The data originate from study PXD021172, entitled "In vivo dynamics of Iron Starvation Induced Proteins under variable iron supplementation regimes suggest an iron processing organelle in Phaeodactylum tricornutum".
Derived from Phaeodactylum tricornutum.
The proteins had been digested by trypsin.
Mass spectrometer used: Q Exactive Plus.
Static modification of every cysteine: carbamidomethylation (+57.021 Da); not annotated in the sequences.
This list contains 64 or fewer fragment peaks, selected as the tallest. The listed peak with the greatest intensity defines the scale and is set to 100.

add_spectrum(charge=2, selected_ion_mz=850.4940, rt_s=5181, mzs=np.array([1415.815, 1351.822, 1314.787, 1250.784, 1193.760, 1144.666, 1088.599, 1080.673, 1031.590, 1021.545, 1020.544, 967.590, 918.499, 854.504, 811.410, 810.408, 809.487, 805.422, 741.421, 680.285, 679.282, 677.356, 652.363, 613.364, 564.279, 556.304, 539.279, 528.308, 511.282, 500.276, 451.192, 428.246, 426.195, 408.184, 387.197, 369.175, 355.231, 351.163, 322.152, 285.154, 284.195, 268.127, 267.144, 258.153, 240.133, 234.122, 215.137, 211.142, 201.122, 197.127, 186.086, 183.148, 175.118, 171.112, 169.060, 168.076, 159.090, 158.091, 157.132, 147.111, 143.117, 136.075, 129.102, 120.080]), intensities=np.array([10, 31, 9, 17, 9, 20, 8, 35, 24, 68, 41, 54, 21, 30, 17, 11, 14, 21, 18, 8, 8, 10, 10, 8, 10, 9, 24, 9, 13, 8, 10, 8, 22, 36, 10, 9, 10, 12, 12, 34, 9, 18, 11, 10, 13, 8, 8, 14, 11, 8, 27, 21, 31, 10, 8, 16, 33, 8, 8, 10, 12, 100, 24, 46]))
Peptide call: QGVTGLILLQLLEM[Oxidation]R [high, 99%]
PTMs: oxidation on M14
Precursor error: +1.9 ppm
Explained intensity: 51%
Cleavages seen: 12 of 14
Protein: Small ribosomal subunit protein uS4c (rps4, A0T0H2)
Taxon: Phaeodactylum tricornutum
Fragment ions: 967.590 -> y8-CH4SO+, 1080.673 -> y9-CH4SO+, 285.154 -> b3+, 1351.822 -> y12-CH4SO+, 175.118 -> y1+, 854.504 -> y7-CH4SO+, 186.086 -> b2+, 1031.590 -> y8+, 539.279 -> b6-NH3+, 426.195 -> b5-NH3+, 918.499 -> y7+, 805.422 -> y6+, 1144.666 -> y9+, 741.421 -> y6-CH4SO+, 268.127 -> b3-NH3+, 168.076 -> b2-H2O+, 322.152 -> y2+, 267.144 -> b3-H2O+, 1415.815 -> y12+, 677.356 -> y5+, 564.279 -> y4+, 355.231 -> internal LLQ, 387.197 -> y3-CH4SO+, 258.153 -> y2-CH4SO+, 451.192 -> y3+, 652.363 -> b7-NH3+, 528.308 -> a6+, 556.304 -> b6+, 1314.787 -> y11+, 284.195 -> internal GLI, 369.175 -> b4-NH3+, 1193.760 -> y10-CH4SO+, 169.060 -> b2-NH3+, 500.276 -> y4-CH4SO+, 158.091 -> a2+, 613.364 -> y5-CH4SO+